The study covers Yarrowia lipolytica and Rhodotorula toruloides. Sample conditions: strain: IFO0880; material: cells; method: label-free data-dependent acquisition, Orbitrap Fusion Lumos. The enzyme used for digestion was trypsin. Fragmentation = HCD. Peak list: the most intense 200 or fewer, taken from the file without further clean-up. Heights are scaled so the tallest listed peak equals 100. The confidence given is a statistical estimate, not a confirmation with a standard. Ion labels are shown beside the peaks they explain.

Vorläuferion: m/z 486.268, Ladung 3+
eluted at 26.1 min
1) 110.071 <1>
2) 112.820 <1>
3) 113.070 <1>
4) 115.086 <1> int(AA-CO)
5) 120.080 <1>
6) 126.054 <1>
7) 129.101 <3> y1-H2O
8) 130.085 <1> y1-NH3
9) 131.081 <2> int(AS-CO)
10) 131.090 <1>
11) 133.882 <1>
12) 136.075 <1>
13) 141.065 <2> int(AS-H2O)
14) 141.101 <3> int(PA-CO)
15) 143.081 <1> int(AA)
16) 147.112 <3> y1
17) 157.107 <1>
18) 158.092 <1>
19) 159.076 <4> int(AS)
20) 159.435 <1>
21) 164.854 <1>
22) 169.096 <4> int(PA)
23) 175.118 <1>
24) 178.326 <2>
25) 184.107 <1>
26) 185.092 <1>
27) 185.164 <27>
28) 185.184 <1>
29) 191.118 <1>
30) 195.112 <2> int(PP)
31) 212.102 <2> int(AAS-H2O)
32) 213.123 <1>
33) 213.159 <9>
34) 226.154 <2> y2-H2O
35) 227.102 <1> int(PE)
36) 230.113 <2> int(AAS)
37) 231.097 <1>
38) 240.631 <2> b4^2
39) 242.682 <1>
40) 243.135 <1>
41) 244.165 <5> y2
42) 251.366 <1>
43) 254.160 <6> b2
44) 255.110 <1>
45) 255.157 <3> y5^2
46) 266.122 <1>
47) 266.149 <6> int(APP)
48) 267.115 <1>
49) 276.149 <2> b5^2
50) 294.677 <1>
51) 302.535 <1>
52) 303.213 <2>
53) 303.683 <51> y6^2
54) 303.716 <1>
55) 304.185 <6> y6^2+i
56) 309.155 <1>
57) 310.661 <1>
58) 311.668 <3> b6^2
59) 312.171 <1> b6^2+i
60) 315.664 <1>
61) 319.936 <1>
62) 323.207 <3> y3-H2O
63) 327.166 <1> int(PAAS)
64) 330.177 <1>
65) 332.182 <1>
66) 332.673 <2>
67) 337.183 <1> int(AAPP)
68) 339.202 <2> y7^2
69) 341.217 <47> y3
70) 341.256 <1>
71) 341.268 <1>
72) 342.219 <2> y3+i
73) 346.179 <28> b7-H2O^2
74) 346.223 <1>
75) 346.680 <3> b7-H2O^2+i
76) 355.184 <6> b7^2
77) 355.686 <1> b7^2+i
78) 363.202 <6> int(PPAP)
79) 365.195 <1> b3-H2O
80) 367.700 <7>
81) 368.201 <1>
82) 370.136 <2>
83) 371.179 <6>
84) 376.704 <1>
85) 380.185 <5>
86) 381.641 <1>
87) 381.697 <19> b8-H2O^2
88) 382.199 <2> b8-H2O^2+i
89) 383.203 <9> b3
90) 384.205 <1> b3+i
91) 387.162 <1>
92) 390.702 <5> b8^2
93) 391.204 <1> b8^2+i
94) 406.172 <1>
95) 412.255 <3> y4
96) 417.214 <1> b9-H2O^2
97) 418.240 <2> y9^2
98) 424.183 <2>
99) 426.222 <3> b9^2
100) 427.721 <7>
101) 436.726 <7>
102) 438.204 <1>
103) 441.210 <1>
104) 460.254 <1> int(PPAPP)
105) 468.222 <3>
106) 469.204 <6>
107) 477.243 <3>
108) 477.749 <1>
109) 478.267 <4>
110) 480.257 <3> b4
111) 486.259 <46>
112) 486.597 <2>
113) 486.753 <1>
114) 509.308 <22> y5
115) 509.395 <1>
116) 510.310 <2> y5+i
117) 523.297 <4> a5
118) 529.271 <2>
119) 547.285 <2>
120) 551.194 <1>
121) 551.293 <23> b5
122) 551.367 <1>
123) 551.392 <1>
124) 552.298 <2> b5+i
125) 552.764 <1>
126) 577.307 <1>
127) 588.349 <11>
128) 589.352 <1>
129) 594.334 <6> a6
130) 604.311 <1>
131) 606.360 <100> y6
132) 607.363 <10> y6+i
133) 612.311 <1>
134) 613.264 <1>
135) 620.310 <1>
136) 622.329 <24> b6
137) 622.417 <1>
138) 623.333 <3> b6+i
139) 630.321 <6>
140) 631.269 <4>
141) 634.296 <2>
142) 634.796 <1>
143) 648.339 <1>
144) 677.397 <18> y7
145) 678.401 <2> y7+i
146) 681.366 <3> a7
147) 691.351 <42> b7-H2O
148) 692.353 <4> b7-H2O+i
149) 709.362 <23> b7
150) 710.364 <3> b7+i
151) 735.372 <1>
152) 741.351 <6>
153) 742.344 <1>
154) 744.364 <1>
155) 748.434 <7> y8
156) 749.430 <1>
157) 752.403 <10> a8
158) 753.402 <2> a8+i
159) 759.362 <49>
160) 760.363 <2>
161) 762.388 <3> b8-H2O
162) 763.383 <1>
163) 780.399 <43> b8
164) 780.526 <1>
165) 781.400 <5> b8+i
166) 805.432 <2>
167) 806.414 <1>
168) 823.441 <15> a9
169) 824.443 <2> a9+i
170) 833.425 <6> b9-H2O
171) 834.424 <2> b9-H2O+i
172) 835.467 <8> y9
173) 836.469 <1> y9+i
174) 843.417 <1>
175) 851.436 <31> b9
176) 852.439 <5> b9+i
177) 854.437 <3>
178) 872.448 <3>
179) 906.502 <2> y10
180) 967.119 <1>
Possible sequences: {"RPEPAASAAPPAPPK": 0.99}
Modified residues: none | Chemical formula: C65H105N19O19 | Intensity explained: 71% | Backbone bonds with an ion: 13 of 14 | From protein: BY PROTMAP: gi|342319739|gb|EGU11686.1| Proteophosphoglycan ppg4 [Rhodotorula glutinis ATCC 204091] (FGENESH: predicted gene_6.431, A0A0K3CFB6) | Position in protein: 443-457 | Organism: Rhodotorula toruloides | Observed mass: 1455.782 Da